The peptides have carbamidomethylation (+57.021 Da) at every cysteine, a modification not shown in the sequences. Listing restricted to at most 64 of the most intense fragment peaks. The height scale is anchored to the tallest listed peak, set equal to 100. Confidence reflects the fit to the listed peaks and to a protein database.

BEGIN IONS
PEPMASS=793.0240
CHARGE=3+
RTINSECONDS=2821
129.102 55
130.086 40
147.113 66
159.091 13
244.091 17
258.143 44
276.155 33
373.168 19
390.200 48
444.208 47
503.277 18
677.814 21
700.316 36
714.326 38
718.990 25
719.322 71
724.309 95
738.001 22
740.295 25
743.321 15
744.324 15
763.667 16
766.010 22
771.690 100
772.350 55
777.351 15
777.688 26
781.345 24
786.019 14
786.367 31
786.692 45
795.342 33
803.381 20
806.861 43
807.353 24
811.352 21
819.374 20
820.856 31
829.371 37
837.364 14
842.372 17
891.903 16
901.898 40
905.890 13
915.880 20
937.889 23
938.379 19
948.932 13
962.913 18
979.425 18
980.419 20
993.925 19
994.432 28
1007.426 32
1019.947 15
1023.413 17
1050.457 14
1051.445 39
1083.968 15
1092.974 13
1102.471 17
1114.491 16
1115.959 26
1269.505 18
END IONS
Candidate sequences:
1. RYTM[Oxidation]GDAPDFDRSQW[Dioxidation]LNEK - long shot
2. RYTMGDAP[Oxidation]DFDRSQW[Dioxidation]LNEK - long shot
Neutral mass: 2376.050 Da
Assigned peaks, taking the likeliest candidate: y1+ +K = 147.11; y2+ +E = 276.16; y3+ +N = 390.20; y4+ +L = 503.28; y10++ = 677.81; y13++ +APD = 819.37; b6+ = 740.30; b7+ +A = 811.35; b9+ +PD = 1023.41; b15++ = 937.89; b16++ +L = 994.43; b17++ +N = 1051.45; b18++ +E = 1115.96; y1-H2O+ = 129.10; y1-NH3+ = 130.09; y2-H2O+ = 258.14; y3-NH3+ = 373.17; y18-NH3++ = 1102.47; int GDA = 244.09; imm. W = 159.09

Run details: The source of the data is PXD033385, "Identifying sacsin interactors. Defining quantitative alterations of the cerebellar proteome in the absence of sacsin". Species in the dataset: Homo sapiens and Mus musculus. Recorded for this sample: strain: C57BL/6; material: cerebellum; genotype: Sacs knockout; extract: whole tissue lysate (8 M urea); method: Orbitrap Exploris 480. The digestion used trypsin. Method used for fragmentation: HCD.